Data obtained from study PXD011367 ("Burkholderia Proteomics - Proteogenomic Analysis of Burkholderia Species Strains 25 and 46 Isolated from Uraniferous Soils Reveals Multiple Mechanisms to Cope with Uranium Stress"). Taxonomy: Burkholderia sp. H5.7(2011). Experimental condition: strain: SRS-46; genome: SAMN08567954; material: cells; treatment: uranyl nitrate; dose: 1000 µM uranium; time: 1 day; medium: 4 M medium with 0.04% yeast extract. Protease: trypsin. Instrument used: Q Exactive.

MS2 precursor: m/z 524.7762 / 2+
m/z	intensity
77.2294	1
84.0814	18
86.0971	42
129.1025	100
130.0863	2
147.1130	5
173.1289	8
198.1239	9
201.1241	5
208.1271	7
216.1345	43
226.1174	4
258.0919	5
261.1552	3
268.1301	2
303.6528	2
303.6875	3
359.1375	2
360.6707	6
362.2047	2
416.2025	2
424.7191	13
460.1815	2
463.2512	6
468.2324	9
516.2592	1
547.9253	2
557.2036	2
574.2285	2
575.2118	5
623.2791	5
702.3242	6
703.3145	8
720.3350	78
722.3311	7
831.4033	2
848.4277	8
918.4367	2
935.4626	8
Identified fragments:
147.1130 → y1
261.1552 → y2
362.2047 → y3
463.2512 → y4
623.2791 → y5
720.3350 → y6
360.6707 → y6++
848.4277 → y7
424.7191 → y7++
935.4626 → y8
468.2324 → y8++
201.1241 → b2
129.1025 → y1-H2O
130.0863 → y1-NH3
702.3242 → y6-H2O
703.3145 → y6-NH3
831.4033 → y7-NH3
416.2025 → y7-NH3++
918.4367 → y8-NH3
173.1289 → a2
516.2592 → precursor-NH3++
198.1239 → internal SK-H2O
216.1345 → internal SK
258.0919 → internal PC(cam)
359.1375 → internal PC(cam)T
574.2285 → internal PC(cam)TTN
84.0814 → K-NH3 immonium
86.0971 → L/I immonium
Interpretation: ISKPC(cam)TTNK
Match probability: 99%
Mods: carbamidomethylation on C5 | Molecular formula: C43H77N13O15S | Matched intensity: 92% | Bond coverage: 8 of 8 | Measured neutral mass: 1047.538 Da | Residues the ladder does not order: none